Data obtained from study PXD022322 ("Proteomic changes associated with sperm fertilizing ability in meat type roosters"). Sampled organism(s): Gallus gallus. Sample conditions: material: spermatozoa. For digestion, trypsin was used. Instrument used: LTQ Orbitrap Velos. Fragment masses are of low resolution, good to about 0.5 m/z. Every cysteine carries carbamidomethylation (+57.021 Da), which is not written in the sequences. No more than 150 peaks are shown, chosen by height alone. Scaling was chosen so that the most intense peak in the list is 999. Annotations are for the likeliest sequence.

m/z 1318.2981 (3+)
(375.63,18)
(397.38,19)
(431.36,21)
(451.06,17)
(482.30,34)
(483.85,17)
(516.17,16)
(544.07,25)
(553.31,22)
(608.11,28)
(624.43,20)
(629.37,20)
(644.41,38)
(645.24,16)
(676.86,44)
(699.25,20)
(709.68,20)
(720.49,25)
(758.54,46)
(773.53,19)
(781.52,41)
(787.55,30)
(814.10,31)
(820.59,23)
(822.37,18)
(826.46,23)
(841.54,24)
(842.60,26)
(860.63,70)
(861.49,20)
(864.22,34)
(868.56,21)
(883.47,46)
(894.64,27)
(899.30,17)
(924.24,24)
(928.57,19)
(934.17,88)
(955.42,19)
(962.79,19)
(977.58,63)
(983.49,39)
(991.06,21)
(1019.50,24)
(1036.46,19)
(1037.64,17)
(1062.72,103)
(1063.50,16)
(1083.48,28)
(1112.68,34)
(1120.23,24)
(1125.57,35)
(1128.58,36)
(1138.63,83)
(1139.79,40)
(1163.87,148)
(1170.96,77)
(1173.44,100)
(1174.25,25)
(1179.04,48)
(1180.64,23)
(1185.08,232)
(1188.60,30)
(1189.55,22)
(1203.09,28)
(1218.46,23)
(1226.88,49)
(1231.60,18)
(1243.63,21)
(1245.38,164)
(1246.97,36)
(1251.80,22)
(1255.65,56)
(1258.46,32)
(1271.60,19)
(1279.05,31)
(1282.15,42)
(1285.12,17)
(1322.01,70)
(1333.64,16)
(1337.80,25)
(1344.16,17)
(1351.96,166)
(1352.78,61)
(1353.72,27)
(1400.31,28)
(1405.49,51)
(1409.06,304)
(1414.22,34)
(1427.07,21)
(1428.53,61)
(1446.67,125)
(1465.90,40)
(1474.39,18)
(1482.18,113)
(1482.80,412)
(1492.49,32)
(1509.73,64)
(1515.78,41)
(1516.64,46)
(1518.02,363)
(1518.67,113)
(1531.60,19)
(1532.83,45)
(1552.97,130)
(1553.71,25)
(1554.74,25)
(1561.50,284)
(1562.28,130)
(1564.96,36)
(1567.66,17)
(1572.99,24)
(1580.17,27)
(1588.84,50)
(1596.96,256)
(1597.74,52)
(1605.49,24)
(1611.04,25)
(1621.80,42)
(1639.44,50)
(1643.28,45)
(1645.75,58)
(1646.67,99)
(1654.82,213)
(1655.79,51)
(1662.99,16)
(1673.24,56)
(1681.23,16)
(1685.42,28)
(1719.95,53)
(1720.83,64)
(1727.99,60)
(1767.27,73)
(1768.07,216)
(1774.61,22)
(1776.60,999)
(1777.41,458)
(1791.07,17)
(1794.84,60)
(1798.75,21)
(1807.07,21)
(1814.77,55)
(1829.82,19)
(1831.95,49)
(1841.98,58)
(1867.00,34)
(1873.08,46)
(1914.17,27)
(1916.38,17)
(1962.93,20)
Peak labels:
644.41: y6
781.52: y7
1138.63: y11
1719.95: y16
1867.00: y17
934.17: y17²⁺
1062.72: y20²⁺
1120.23: y21²⁺
1163.87: y22²⁺
1245.38: y23²⁺
1409.06: y26²⁺
1482.18: y27²⁺
1518.02: y28²⁺
1561.50: y29²⁺
1596.96: y30²⁺
1727.99: y32²⁺
1776.60: y33²⁺
1446.67: b14-H2O
1351.96: y25²⁺ or b25²⁺
1646.67: b31-H2O²⁺ or b31-NH3²⁺
645.24: y6 iso1
1139.79: y11 iso1
1720.83: y16 iso1
Match: ATTQPFDASAFNVNYSDSGLFGFYTISQAAHAGEVIR
Match probability: 0.99
Calculated monoisotopic mass: 3951.8704 Da
Backbone bonds with an ion: 16 of 36
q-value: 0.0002
Neutral mass: 3951.872 Da